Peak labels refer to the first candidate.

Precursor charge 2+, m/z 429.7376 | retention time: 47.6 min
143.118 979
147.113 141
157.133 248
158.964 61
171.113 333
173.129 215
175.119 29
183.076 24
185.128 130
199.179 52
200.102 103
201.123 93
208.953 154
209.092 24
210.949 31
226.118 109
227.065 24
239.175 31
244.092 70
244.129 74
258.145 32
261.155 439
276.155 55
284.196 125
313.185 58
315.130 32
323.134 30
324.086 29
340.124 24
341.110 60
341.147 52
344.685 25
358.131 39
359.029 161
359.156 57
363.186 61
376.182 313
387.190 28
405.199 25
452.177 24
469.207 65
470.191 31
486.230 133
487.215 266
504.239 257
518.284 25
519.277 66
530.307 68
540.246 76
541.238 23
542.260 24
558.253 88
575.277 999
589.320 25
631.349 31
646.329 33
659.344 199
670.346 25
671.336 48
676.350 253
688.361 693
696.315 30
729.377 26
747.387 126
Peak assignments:
a(2): 143.118
y(1): 147.113
int. LA-CO: 157.133
b(2): 171.113
int. LA: 185.128
int. AQ: 200.102
int. QD: 244.092
y(2)-NH3: 244.129
y(2): 261.155
b(3): 284.196
int. LAQ: 313.185
int. AQD: 315.130
y(6)++: 344.685
y(3)-NH3: 359.156
y(3): 376.182
y(4)-H2O: 486.230
y(4)-NH3: 487.215
y(4): 504.239
y(5)-NH3: 558.253
y(5): 575.277
y(6)-H2O: 670.346
y(6)-NH3: 671.336
y(6): 688.361
Candidate: GLLAQDNK
Match confidence: 99%
Calculated monoisotopic mass: 857.4607 Da; Matched intensity: 69%; Cleavages seen: 6 of 7; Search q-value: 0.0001; Order not shown by the fragments: G1-L2

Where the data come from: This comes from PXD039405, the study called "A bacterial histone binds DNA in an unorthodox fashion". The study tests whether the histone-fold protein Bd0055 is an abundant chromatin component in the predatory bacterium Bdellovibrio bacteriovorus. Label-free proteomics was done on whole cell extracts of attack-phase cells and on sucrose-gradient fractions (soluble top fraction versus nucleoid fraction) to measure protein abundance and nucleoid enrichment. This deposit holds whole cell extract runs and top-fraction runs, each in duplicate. Sample conditions: organism: Bdellovibrio bacteriovorus; material: cells; extract: whole cell extract; method: Q Exactive, HCD, 120 min gradient. The protease used was trypsin. Fragmentation used: HCD.